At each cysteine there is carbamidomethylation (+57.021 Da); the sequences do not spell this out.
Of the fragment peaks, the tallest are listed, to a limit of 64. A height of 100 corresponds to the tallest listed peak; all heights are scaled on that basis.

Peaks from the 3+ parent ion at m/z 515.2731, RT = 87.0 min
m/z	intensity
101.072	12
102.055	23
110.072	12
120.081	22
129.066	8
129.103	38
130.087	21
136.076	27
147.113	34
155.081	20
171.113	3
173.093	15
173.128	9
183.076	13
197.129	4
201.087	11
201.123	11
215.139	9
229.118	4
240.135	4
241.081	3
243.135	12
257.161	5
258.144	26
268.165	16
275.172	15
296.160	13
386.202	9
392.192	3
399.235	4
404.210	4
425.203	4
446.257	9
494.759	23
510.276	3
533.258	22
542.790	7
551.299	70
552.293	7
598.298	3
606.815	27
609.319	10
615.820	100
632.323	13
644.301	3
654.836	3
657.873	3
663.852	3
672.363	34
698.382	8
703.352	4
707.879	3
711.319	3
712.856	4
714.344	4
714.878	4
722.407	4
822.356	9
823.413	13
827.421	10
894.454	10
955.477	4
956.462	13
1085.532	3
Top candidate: EAIELREAVEQ(+0.98)QK - 0.99
PTMs: deamidation on Q11 | Calculated monoisotopic mass: 1542.7890 Da | Share of listed intensity explained: 69% | Protein match: Ribosome-binding protein 1 (RRBP1, Q9P2E9)
Peak annotations:
147.113: y1+
275.172: y2+
404.210: y3+
533.258: y4+
632.323: y5+
494.759: y8++
551.299: y9++
615.820: y10++
672.363: y11++
707.879: y12++
201.087: b2+
129.103: y1-H2O+
130.087: y1-NH3+
257.161: y2-H2O+
258.144: y2-NH3+
386.202: y3-H2O+
542.790: y9-NH3++
606.815: y10-H2O++
663.852: y11-NH3++
183.076: b2-H2O+
296.160: b3-H2O+
425.203: b4-H2O+
102.055: a1+
173.093: a2+
171.113: int(AV)
201.123: int(VE-CO)
215.139: int(IE-CO)
229.118: int(VE)
243.135: int(IE)
399.235: int(ELR)
101.072: imm Q

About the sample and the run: Sampled organism(s): Homo sapiens. The sample: material: colorectal tissue, microdissected cells (FFPE); clinical group: normal mucosa. The protease here was trypsin. The fragmentation method was HCD.